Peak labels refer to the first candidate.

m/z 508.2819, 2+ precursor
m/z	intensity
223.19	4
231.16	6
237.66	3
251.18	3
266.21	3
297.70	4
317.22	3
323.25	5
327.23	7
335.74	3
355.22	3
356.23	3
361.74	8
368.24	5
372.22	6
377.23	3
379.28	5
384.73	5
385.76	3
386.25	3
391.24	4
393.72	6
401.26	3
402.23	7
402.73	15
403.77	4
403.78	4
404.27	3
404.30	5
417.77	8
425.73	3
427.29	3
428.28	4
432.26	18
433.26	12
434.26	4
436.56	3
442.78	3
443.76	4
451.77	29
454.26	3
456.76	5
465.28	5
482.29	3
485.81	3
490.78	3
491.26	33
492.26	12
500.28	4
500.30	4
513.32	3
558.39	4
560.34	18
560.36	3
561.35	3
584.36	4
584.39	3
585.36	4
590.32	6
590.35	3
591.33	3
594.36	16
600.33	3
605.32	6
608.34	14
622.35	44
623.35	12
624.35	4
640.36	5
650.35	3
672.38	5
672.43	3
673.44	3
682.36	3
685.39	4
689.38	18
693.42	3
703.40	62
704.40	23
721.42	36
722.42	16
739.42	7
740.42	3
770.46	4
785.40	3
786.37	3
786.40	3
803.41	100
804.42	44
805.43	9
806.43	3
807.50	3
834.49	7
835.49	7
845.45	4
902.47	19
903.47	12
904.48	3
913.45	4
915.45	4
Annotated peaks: 432.26 = y3, 560.34 = y4, 689.38 = y5, 803.41 = y6, 902.47 = y7, 451.77 = y7^2, 327.23 = b3, 584.36 = b5, 721.42 = b6, 834.49 = b7, 417.77 = b7^2, 672.38 = y5-NH3, 785.40 = y6-H2O, 786.37 = y6-NH3, 703.40 = b6-H2O, 722.42 = b6 13C, 804.42 = y6 13C, 903.47 = y7 13C
Potential peptides:
#1 LVNEKHIY [very strong]
Formula: C47H74N12O13; Theoretical neutral mass: 1014.5498 Da; Precursor error: -0.6 ppm; Explained intensity: 47%; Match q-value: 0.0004; Species: Homo sapiens

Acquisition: The specimen is from Homo sapiens. Sample conditions: material: neural retina; clinical group: healthy (no visual impairment). Enzymatic digestion was performed using chymotrypsin. Instrument used: timsTOF Pro 2. Expect fragment mass errors of up to 0.5 m/z.